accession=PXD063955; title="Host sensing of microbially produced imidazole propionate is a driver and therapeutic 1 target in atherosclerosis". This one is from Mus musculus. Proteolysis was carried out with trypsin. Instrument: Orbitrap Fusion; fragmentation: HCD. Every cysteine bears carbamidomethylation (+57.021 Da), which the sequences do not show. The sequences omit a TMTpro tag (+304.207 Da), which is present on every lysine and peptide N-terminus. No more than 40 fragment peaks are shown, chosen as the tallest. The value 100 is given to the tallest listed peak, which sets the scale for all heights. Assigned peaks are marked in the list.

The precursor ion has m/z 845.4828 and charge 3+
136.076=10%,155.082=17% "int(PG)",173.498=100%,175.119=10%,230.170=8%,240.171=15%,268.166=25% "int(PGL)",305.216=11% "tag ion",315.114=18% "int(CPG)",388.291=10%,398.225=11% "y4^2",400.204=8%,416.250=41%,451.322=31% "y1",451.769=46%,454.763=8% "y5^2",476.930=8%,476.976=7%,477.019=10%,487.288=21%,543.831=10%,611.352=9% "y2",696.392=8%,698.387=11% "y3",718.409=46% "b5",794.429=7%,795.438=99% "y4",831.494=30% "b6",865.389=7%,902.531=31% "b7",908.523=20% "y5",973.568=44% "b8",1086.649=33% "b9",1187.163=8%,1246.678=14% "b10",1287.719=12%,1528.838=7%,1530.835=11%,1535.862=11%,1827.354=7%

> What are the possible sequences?
- LGN[Deamidated]AGIAALCPGLLLPSCK (prob. 90%)

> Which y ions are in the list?
y1, y2, y3, y4 and y5.

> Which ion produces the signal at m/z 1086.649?
m/z 1086.649 corresponds to b9, i.e. the first 9 residues (LGNAGIAAL), charge 1+.

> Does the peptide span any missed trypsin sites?
No.